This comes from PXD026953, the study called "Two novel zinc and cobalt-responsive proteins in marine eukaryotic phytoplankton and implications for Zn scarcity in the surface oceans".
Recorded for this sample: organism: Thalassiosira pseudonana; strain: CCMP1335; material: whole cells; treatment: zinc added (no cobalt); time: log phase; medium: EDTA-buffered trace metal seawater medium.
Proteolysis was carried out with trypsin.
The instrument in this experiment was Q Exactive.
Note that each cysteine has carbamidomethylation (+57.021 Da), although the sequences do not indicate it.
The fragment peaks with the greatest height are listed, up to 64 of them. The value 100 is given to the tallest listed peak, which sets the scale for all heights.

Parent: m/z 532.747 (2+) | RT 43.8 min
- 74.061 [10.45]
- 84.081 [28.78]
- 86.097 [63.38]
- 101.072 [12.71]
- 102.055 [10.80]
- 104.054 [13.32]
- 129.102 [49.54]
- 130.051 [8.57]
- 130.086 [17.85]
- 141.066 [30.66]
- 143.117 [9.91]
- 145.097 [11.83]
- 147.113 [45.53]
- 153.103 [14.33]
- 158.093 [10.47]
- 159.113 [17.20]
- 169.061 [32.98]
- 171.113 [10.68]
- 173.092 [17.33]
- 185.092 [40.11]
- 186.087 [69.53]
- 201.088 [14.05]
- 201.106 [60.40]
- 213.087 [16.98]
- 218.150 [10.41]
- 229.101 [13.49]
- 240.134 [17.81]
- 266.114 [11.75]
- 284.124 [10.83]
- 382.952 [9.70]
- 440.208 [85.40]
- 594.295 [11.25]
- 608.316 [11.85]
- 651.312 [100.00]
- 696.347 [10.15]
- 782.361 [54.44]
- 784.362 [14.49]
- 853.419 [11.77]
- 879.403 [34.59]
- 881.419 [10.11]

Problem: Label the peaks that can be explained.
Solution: 74.061 = imm(T); 84.081 = imm(K-NH3); 104.054 = imm(M); 129.102 = y1-H2O; 130.086 = y1-NH3; 147.113 = y1; 158.093 = a2; 169.061 = b2-NH3; 186.087 = b2; 201.106 = internal-PM-CO; 218.150 = y2; 229.101 = internal-PM; 266.114 = b3-NH3; 440.208 = y9^2; 594.295 = y6; 651.312 = y7; 782.361 = y8; 879.403 = y9

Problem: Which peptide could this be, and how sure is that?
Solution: ANPMGGSTMAK (99%)

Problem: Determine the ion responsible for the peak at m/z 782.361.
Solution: m/z 782.361: y8, the last 8 residues (MGGSTMAK), charge 1+.

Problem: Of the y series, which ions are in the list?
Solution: y1, y2, y6, y7, y8 and y9.

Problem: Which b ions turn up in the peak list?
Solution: b2.

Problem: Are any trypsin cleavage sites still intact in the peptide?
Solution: No missed sites.